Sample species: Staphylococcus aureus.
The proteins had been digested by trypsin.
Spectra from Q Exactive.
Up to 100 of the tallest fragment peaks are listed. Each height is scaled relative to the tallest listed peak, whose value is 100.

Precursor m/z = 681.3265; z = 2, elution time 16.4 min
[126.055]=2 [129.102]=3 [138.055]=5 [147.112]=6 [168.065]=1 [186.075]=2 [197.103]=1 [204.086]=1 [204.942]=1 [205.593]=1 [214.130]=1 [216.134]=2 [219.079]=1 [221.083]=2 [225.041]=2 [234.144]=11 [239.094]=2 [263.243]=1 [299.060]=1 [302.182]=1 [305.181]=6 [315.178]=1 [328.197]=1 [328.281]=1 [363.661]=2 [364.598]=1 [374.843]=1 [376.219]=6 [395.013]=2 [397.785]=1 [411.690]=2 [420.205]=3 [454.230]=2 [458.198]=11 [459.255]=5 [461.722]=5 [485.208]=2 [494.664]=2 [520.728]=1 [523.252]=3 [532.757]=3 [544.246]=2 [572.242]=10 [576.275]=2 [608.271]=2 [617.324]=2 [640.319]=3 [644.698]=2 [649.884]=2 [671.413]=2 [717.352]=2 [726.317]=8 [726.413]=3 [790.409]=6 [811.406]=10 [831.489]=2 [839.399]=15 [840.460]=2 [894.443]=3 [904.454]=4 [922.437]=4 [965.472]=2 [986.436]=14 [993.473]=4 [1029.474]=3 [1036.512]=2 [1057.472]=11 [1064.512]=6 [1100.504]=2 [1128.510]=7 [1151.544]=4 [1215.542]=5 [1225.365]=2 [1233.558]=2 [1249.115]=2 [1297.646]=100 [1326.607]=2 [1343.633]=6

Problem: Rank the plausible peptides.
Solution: GREDNPGIM(+15.99)AASK (near certain)

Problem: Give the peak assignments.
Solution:
129.102: y1-H2O
147.112: y1
197.103: b2-NH3
214.130: b2
216.134: y2-H2O
234.144: y2
305.181: y3
315.178: a3
363.661: b7 2+
376.219: y4
411.690: b8-NH3 2+
420.205: b8 2+
458.198: b4
459.255: y5-CH4SO
485.208: b9-NH3 2+
520.728: b10-NH3 2+
523.252: y5
544.246: a5
572.242: b5
608.271: b12 2+
726.317: b7
726.413: y8-CH4SO
790.409: y8
811.406: a8
839.399: b8
840.460: y9-CH4SO
904.454: y9
922.437: b9-CH4SO
986.436: b9
993.473: b10-CH4SO
1029.474: a10
1057.472: b10
1064.512: b11-CH4SO
1128.510: b11
1151.544: b12-CH4SO
1215.542: b12

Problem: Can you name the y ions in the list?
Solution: y1, y2, y3, y4, y5, y8 and y9.

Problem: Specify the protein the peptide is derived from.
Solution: Probable malate:quinone oxidoreductase 2 (mqo2, P65424), residues 163 to 175.

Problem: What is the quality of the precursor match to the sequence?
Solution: Error in ppm: -1.5 (calculated m/z 681.3275).

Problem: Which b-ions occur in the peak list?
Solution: b2, b4, b5, b7, b8, b9, b10, b11 and b12.